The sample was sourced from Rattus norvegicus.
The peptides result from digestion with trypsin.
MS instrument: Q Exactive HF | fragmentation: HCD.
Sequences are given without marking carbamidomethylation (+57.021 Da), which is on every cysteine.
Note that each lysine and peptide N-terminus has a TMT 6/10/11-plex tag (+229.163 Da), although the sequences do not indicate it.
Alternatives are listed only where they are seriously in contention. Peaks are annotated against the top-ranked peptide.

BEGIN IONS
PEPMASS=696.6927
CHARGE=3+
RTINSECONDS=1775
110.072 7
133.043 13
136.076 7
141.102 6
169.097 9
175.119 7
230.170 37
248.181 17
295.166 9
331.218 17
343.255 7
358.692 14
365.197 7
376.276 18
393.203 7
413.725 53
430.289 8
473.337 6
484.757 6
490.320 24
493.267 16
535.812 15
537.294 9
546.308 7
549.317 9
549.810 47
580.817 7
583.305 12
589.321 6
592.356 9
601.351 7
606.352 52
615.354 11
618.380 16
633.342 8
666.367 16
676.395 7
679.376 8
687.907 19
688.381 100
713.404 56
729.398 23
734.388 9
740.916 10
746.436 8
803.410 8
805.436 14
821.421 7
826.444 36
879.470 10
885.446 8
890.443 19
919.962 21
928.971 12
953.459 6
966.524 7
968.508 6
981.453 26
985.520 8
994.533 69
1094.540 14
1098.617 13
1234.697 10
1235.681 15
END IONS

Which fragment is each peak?
133.043 imm(C(cam)), 175.119 y1, 230.170 whole tag, 365.197 y7^2+, 413.725 y8^2+, 546.308 b3, 633.342 b4, 734.388 b5, 803.410 b6-H2O, 821.421 b6, 826.444 y8, 879.470 y9-H2O, 953.459 a7, 981.453 b7, 994.533 y10, 1094.540 b8

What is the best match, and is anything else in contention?
#1 SQTSTSCLPAPPAESVAR	99%

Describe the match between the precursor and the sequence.
Calc. m/z 696.6913, error +2.0 ppm.

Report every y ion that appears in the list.
y1, y7, y8 and y10.

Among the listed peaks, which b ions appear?
b3, b4, b5, b6, b7 and b8.

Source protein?
Amyloid beta precursor protein binding family B member 1 (Apbb1, P46933), residues 667 to 684.